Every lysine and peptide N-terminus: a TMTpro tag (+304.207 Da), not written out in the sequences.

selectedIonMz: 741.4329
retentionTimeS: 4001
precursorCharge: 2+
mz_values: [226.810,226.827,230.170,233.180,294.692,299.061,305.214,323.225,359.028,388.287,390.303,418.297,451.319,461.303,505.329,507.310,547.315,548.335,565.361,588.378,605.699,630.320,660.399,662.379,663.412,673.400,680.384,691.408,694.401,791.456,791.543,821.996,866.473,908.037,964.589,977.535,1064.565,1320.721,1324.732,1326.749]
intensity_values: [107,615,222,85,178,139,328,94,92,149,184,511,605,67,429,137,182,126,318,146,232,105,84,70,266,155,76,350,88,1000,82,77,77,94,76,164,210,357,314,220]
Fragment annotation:
- 451.319: y1
- 565.361: y2
- 694.401: y3
- 791.456: y4
- 977.535: y5
- 1064.565: y6
- 418.297: b1
- 505.329: b2
- 691.408: b3
- 548.335: y2-NH3
- 673.400: b3-H2O
- 390.303: a1
- 663.412: a3
- 305.214: cleaved tag
Top candidate: LSWPENK
How sure: almost certain, 99%
Elemental formula: C56[13C]14H110N12[15N]4O18; Calculated monoisotopic mass: 1480.8535 Da; Precursor mass error: -1.5 ppm; Intensity explained: 54%; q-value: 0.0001; Observed mass: 1480.851 Da; Stretches of unproven order: none

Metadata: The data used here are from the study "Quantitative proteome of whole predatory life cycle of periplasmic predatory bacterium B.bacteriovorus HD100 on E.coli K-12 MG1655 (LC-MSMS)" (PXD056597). The sample was sourced from Bdellovibrio bacteriovorus HD100. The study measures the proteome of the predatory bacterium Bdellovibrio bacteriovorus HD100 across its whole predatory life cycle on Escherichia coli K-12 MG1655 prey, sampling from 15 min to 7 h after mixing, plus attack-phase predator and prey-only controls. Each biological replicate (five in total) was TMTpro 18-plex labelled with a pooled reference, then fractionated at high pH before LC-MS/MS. Sample conditions: strain: HD100 and K-12 MG1655; material: cell pellet; genotype: wild type; medium: Ca/HEPES buffer. The sample was digested using trypsin. Measured on Orbitrap Fusion Lumos.